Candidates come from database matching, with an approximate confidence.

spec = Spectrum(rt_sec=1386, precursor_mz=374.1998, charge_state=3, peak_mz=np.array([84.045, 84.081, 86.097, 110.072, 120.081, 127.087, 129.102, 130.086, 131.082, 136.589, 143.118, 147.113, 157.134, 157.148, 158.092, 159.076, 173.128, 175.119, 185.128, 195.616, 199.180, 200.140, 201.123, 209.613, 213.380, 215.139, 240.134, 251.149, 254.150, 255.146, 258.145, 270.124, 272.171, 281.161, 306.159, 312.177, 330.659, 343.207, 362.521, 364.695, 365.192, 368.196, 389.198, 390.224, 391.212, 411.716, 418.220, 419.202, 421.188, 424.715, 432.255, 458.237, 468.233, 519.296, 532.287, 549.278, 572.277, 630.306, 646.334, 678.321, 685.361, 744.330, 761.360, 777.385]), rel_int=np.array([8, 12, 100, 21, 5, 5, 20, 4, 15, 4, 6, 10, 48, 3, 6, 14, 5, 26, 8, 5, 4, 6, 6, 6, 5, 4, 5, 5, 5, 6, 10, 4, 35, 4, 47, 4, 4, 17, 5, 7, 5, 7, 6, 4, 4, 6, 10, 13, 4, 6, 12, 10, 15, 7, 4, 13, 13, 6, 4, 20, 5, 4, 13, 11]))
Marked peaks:
* 84.05 = imm(Q-NH3)
* 86.10 = imm(L/I)
* 110.07 = imm(H)
* 136.59 = y_2(2+)
* 158.09 = a_2
* 175.12 = y_1
* 209.61 = b_4-H2O(2+)
* 251.15 = int. IH
* 255.15 = y_2-NH3
* 272.17 = y_2
* 281.16 = b_3-H2O
* 343.21 = y_3
* 365.19 = int. HLN
* 368.20 = precursor-H2O(3+)
* 411.72 = y_7(2+)
* 418.22 = b_4-H2O
* 419.20 = b_4-NH3
* 458.24 = y_4
* 532.29 = b_5-NH3
* 572.28 = y_5
* 646.33 = b_6-NH3
* 685.36 = y_6
* 761.36 = b_7-NH3
Potential peptides:
1. QGIHLNDAPR | 99%
Modified residues: none | Chemical formula: C47H77N17O15 | Backbone bonds with an ion: 7 of 9

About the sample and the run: This one is from Maribacter sp. MAR_2009_72. The study asks how particle-associated Maribacter strains degrade laminarin without a canonical polysaccharide utilization locus. Maribacter sp. MAR_2009_72 was grown on limiting casamino acids alone or with added laminarin, glucose or galactose, in triplicate cultures, and whole-cell proteomes were compared. Experimental condition: strain: MAR_2009_72 (DSM 29384); material: cells; medium: HaHa_100V with 0.3 g/L casamino acids; treatment: galactose; dose: 2 g/L; time: harvest at OD600 0.25. Digestion enzyme: trypsin. The mass spectrometer used was Q Exactive HF, with HCD as the fragmentation method.